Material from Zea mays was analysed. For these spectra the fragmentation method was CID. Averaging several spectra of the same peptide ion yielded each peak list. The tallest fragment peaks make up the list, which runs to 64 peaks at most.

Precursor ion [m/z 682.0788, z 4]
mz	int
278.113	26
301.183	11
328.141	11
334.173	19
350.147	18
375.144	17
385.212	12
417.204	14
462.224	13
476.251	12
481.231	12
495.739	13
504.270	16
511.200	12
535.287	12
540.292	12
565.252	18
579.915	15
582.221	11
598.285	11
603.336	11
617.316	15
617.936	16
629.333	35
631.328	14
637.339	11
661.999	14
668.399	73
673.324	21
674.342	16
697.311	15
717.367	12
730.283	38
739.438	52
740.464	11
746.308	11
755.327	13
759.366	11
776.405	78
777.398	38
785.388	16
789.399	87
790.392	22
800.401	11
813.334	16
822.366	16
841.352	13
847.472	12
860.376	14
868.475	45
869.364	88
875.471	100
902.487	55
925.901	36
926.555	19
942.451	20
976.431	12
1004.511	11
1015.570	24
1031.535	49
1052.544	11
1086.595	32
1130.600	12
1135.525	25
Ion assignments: b3+ (385.212), y17+++ (579.915), b5+ (629.333), y5+ (730.283), y14-NH3++ (746.308), b6-NH3+ (759.366), b6+ (776.405), b6+ iso1 (777.398), b15++ (785.388), a7+ (847.472), y17++ (869.364), b7+ (875.471), y18++ (925.901)
Proposed peptides:
  RIDMLFVIGGN[Deamidated]GSHAGANAIHEEC[Carbamidomethyl]R: 0.75
  RIDMLFVIGGNGSHAGAN[Deamidated]AIHEEC[Carbamidomethyl]R: 0.15
The peaks do not settle the modification site.